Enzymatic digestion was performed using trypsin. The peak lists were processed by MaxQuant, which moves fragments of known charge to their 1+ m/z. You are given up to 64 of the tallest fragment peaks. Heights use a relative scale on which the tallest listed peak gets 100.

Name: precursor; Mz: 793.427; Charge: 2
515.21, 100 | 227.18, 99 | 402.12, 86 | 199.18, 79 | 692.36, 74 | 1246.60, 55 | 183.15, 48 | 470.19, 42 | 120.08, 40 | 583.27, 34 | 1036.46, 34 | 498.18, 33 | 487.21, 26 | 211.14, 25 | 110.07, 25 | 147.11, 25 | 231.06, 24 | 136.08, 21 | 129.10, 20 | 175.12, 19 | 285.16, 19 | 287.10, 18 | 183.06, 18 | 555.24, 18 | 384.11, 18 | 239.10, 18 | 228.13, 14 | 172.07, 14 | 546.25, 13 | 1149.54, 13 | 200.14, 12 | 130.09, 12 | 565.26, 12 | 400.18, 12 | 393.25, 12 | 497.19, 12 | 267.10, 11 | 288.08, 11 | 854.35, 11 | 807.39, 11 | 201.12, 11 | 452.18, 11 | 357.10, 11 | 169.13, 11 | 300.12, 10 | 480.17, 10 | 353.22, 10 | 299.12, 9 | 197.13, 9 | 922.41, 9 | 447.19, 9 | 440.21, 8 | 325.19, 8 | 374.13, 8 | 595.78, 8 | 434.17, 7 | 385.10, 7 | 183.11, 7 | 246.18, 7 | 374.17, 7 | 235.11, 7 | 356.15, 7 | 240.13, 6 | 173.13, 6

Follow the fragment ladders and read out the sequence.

The precursor's neutral mass is 1584.839 Da, given m/z 793.427 and charge 2+.

The y ions, taken from the C-terminus, build up from water plus a proton (19.018):
y1 147.11: +128.09 = K
y2 246.18: +99.07 = V
y3 393.25: +147.07 = F
y? 692.36: +299.11 = an unresolved gap
y? 807.39: +115.03 = D
y? 922.41: +115.02 = D
y? 1036.46: +114.05 = N
y? 1149.54: +113.08 = L/I
y? 1246.60: +97.06 = P
Beyond the last y ion, up to the whole peptide (MH+): 339.25 = an unresolved gap

These singly charged ions give only part of the sequence: {339.25}PLNDD{299.11}FVK. I and L are not distinguished.

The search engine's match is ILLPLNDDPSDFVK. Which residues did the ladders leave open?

- ILL: calculated 339.252, observed 339.25
- PSD: calculated 299.112, observed 299.11
Total: 1584.840 Da calculated, 1584.839 Da from the precursor.

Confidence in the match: 0.99
Peak annotations:
227.18	b2
199.18	a2
692.36	y6
1246.60	y11
120.08	Imm-F
1036.46	y9
147.11	y1
129.10	y1-H2O
555.24	int PLNDD
546.25	int PSDFV
1149.54	y10
130.09	y1-NH3
393.25	y3
807.39	y7
300.12	int DPS
922.41	y8
447.19	int PSDF
440.21	int PLND
325.19	int PLN
246.18	y2